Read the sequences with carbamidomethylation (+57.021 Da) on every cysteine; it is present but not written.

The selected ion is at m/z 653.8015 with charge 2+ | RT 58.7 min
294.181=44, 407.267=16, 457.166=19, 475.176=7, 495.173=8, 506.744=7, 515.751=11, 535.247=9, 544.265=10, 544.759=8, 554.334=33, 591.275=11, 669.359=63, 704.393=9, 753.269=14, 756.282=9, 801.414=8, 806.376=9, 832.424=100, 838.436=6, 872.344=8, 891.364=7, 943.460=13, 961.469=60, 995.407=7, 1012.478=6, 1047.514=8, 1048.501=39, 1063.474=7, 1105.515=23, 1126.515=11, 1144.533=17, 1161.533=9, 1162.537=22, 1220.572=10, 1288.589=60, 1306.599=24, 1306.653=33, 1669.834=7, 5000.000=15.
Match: SGGGSEYDFIFK
Confidence: 99%
Elemental formula: C60H83N13O20
Calculated monoisotopic mass: 1305.5877 Da
Backbone bonds with an ion: 9 of 11
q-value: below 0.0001
Measured neutral mass: 1305.588 Da
Peak identities:
m/z 832.424: y6
m/z 669.359: y5
m/z 961.469: y7
m/z 294.181: y2
m/z 1048.501: y8
m/z 554.334: y4
m/z 1306.599: p
m/z 1105.515: y9
m/z 1162.537: y10
m/z 457.166: b6-H2O
m/z 1144.533: y10-H2O
m/z 407.267: y3
m/z 753.269: b8
m/z 943.460: y7-H2O
m/z 515.751: y8-H2O(2+)
m/z 544.265: y9-H2O(2+)
m/z 495.173: internal SEYD
m/z 475.176: b6
m/z 995.407: b10-H2O

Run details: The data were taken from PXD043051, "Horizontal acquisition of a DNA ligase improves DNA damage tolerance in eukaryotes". Species: Adineta vaga. Recorded for this sample: material: whole animal soluble protein extract. Peptides were generated by digestion with trypsin. The measurements were made on timsTOF Pro.